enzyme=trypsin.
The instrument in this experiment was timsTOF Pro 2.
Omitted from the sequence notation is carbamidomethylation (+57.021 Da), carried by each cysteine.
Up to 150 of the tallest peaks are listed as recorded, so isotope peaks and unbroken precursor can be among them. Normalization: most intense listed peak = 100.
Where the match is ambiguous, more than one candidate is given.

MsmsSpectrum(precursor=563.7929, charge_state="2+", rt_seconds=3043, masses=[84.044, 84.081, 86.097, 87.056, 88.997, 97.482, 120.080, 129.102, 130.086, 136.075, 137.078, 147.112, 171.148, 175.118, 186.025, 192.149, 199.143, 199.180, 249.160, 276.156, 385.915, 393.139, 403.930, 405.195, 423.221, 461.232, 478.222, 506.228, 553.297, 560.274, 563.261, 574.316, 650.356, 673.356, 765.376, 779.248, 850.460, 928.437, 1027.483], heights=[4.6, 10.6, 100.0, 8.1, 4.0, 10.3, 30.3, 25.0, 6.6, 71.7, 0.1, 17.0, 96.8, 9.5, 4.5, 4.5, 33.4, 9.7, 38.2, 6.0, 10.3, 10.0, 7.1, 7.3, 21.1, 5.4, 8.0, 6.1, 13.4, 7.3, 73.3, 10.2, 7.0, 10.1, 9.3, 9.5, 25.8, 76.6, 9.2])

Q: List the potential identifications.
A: VVYDNIFEK
Assignment confidence: confident, 99%

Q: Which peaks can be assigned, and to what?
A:
84.044 E-H2O immonium
84.081 K-NH3 immonium
86.097 L/I immonium
87.056 N immonium
120.080 F immonium
129.102 y1-H2O
130.086 y1-NH3
136.075 Y immonium
137.078 Y immonium M+1
147.112 y1
171.148 a2
199.143 b2
276.156 y2
393.139 int(YDN)
423.221 y3
650.356 y5
765.376 y6
928.437 y7
Probable second peptide in the scan: YLYIIQDAK, 2+, precursor 563.81. Ions: y4 461.232, b4 553.297, y5 574.316, y7 850.460